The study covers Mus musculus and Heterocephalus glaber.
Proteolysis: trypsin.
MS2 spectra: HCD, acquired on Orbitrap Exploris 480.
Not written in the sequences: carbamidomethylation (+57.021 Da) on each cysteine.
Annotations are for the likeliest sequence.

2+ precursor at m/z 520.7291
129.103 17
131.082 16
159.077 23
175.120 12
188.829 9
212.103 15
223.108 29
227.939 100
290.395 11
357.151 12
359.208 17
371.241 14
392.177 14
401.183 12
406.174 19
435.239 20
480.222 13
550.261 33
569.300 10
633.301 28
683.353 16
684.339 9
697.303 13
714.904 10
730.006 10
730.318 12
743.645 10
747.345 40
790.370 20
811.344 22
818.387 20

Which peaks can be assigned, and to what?
131.08 = a2, 159.08 = b2, 175.12 = y1, 212.10 = b3-H2O, 371.24 = y3-CH4SO, 406.17 = y6²⁺, 435.24 = y3, 550.26 = y4, 633.30 = y5-CH4SO, 697.30 = y5, 747.35 = y6-CH4SO, 811.34 = y6, 818.39 = y7-CH4SO

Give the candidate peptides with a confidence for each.
ASANM[+15.9949]DLM[+15.9949]R (prob. 0.99)

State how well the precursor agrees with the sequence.
Calc. m/z 520.7286, error +0.9 ppm.

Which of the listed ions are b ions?
b2.

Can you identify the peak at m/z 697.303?
m/z 697.303, ion y5, the last 5 residues (MDLMR), charge 1+.